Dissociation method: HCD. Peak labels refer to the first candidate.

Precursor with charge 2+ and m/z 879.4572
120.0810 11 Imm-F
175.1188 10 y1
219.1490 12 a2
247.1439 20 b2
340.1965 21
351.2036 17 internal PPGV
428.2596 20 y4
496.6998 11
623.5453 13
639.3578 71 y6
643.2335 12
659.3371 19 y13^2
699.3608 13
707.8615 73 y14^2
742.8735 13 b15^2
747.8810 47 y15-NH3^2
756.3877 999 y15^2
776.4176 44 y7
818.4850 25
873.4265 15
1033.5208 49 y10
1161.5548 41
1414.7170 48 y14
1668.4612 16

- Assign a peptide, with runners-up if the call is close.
  VFPPGVQGAEHPNPGVR [99%]